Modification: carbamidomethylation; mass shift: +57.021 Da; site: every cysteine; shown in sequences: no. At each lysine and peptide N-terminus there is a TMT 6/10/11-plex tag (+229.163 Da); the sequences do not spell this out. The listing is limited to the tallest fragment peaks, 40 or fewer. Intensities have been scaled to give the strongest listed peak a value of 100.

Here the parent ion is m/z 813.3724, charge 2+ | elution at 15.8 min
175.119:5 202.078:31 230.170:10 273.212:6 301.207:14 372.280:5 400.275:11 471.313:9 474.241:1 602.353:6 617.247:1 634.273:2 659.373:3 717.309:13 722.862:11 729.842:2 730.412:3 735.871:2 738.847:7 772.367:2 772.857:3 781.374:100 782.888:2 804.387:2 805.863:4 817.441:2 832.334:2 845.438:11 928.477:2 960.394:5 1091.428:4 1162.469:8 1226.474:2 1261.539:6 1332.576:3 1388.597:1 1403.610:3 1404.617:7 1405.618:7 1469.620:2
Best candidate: AVAMGADM(ox)CNNAR - 0.99
Elemental formula: C60[13C]4H109N20[15N]O22S3; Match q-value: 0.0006; Protein: Glutamate synthase (AOB46_16215, A0A0N1KRS4); Measured neutral mass: 1624.730 Da
Marked peaks:
  781.374 precursor-64^2+
  301.207 b1
  717.309 y6-64
  845.438 b7
  400.275 b2
  230.170 whole tag
  471.313 b3
  1162.469 y11-64
  1261.539 y12-64
  602.353 b4
  273.212 a1
  175.119 y1
  960.394 y9-64
  372.280 a2
  1091.428 y10-64
  659.373 b5
  730.412 b6
  634.273 y5
  817.441 a7
  832.334 y7-64
  1226.474 y11
  928.477 b8-64
  474.241 y4
  617.247 y5-17

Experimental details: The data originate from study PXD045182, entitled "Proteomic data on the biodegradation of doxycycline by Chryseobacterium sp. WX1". The sample under study is from Chryseobacterium sp. P567. Recorded for this sample: strain: WX1; material: cells; time: 24 h; medium: doxycycline degradation medium. Digestion was done with trypsin. For these measurements the instrument was Orbitrap Exploris 480 and fragmentation was done by HCD.